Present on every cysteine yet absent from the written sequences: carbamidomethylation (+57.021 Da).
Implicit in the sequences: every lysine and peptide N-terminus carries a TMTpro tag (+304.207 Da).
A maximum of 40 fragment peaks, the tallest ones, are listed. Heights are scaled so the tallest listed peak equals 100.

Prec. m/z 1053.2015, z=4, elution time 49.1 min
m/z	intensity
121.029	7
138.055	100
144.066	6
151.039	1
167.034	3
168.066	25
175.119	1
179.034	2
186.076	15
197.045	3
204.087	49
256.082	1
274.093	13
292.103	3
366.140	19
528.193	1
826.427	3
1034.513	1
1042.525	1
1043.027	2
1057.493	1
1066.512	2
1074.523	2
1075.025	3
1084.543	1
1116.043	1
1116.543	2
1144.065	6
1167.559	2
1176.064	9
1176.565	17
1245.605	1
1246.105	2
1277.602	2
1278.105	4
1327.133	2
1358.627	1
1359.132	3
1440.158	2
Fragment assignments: 138.055 HexNAc fragment oxonium, 144.066 HexNAc fragment oxonium, 168.066 HexNAc-2H2O oxonium, 175.119 y1, 186.076 HexNAc-H2O oxonium, 204.087 HexNAc oxonium, 366.140 HexHexNAc oxonium, 528.193 Hex2HexNAc oxonium, 826.427 b5, 1057.493 b7, 1074.523 y9-NH3, 1176.064 Y1²⁺, 1176.565 Y1²⁺ isotope, 1277.602 Y2²⁺, 1278.105 Y2²⁺ isotope, 1358.627 Y3²⁺, 1359.132 Y3²⁺ isotope
Suggested sequence: GTFTDCALANM(ox)TEQIR with an N-glycan of about 2061 Da, composition not settled, taking the precursor as the M+1 isotope peak
Reliability: 0.90
Observed mass: 4208.777 Da

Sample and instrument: Sample species: Homo sapiens. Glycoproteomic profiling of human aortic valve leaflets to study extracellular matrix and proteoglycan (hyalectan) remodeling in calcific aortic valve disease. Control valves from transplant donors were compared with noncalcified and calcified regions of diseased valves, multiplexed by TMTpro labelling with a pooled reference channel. Recorded for this sample: material: aortic valve leaflet; extract: guanidine HCl extract, glycopeptide enriched (HILIC-Z); multiplexed groups: control valve, noncalcified and calcified regions of diseased valve, pooled reference. Proteins were subjected to digestion with trypsin. The spectra come from Orbitrap Ascend, and fragmentation was by HCD.